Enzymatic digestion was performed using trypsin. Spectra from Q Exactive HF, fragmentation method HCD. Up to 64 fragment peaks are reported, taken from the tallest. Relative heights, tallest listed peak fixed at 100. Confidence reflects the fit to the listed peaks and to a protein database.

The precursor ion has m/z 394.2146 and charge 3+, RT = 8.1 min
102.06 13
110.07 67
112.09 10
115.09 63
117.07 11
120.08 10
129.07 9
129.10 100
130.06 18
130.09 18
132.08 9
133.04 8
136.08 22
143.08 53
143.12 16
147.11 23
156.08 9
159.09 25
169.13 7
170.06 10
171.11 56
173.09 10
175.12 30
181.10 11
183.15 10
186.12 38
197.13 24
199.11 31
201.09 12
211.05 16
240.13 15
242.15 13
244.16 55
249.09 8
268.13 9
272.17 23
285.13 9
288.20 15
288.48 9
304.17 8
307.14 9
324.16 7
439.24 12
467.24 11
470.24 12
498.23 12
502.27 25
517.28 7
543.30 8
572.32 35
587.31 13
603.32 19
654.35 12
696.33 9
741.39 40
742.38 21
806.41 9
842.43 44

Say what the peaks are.
y1-18 = 129.10; H immonium = 110.07; a2 = 115.09; y2 = 244.16; b2 = 143.08; y8 = 842.43; y7 = 741.39; y1 = 147.11; y1-17 = 130.09; b3 = 242.15; y9^2 = 470.24; y6 = 654.35; int. SVH = 324.16

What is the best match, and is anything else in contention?
AAVPTSSSVHPK (prob. 99%)

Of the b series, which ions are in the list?
b2 and b3.

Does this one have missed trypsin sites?
None were missed.

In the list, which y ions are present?
y1, y2, y6, y7, y8 and y9.

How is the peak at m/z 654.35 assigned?
m/z 654.35 is labelled y6, which refers to the last 6 residues (SSVHPK), charge 1+.